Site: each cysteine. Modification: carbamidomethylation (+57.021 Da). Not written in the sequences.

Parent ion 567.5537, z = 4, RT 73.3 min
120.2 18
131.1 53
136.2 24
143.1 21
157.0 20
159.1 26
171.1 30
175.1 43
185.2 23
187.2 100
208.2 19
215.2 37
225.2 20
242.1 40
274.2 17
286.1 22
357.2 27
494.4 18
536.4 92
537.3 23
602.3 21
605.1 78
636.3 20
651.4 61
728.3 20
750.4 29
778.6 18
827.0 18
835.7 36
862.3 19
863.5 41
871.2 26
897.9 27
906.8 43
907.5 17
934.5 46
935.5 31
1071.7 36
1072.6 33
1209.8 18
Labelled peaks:
- Imm-F, 120.2
- Imm-Y, 136.2
- y1-18, 157.0
- y1, 175.1
- y3^2, 187.2
- b2-17, 225.2
- b2, 242.1
- y2, 274.2
- b3, 357.2
- y4, 536.4
- y4 M+1, 537.3
- y10^2, 605.1
- y5, 651.4
- y12^2, 728.3
- y6, 750.4
- y13^2, 778.6
- y14^2, 835.7
- y7, 863.5
- y15^2, 871.2
- y16^2, 906.8
- y8, 934.5
- y8 M+1, 935.5
- y9, 1071.7
First choice: LQDVAANTFVHHALVDYVVR [almost certain]
PTMs: none; Monoisotopic mass: 2266.1859 Da; Precursor mass error: -0.1 ppm; Bond coverage: 17 of 19; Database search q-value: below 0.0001; Order not shown by the fragments: L1-Q2, F9-V10

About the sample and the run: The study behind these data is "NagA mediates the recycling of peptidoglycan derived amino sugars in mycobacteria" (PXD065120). The sample was taken from Mycolicibacterium smegmatis. Sample conditions: material: whole cells; medium: Middlebrook 7H9; time: mid-exponential phase (OD600 0.8); genotype: wild type. For digestion, trypsin was used. The mass spectrometer used for acquisition was Orbitrap Fusion. Low-resolution MS/MS; allow 0.5 m/z on fragment masses.